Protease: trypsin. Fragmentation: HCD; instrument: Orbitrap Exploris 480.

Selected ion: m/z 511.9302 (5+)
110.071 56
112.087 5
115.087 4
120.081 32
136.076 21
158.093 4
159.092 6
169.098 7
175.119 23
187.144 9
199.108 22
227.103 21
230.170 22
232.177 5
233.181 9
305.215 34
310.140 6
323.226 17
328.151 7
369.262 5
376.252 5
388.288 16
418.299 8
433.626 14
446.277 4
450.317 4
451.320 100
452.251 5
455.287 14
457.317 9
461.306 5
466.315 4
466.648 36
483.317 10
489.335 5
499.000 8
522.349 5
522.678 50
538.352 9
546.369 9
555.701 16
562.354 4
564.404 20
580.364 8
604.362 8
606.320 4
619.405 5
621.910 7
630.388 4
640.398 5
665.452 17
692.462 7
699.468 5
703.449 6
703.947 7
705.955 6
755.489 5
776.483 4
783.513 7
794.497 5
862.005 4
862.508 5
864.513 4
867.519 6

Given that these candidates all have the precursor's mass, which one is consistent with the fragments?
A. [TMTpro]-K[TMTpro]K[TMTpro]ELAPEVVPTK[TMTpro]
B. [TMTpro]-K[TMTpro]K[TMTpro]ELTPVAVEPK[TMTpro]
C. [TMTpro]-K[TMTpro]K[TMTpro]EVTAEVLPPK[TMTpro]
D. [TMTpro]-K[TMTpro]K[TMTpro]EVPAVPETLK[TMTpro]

D: [TMTpro]-K[TMTpro]K[TMTpro]EVPAVPETLK[TMTpro]. b and y ions that find a matching peak: 3 for A, 4 for B, 5 for C and 13 for D.

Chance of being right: 99%
Assignments:
m/z 451.320: y1
m/z 564.404: y2
m/z 665.452: y3
m/z 794.497: y4
m/z 446.277: y5++
m/z 369.262: b1++
m/z 433.626: b3+++
m/z 699.468: b4++
m/z 466.648: b4+++
m/z 499.000: b5+++
m/z 783.513: b6++
m/z 522.678: b6+++
m/z 555.701: b7+++
m/z 776.483: y4-H2O
m/z 310.140: internal-PET-H2O
m/z 328.151: internal-PET
m/z 305.215: tag ion